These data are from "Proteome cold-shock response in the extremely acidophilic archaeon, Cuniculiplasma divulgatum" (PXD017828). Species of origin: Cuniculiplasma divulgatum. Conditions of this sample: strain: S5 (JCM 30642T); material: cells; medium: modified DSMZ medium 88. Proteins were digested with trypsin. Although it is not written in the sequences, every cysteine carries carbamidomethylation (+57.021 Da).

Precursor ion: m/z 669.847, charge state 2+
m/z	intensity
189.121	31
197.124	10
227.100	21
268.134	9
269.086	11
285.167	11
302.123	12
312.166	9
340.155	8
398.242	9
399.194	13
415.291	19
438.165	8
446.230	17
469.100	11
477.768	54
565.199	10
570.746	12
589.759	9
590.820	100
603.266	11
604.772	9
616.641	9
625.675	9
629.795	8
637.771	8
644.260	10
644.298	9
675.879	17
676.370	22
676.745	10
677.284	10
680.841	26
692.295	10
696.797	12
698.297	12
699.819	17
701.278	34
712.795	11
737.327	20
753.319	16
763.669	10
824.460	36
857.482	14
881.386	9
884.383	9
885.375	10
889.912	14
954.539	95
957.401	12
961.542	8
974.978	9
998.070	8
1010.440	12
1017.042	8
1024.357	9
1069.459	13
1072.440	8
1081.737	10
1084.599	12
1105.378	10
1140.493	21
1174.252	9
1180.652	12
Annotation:
| m/z | ion |
|---|---|
| 590.820 | y11^2 |
| 954.539 | y9 |
| 477.768 | y9^2 |
| 857.482 | y8 |
| 1180.652 | y11 |
What it could be:
#1 GTPEPGANEVVLR: fairly high
PTMs: none; Calculated mass: 1337.6939 Da; Explained intensity: 27%; Cleavages seen: 3 of 12; Order not fixed by the main ion series: G1-T2, P3-E4, G6-R13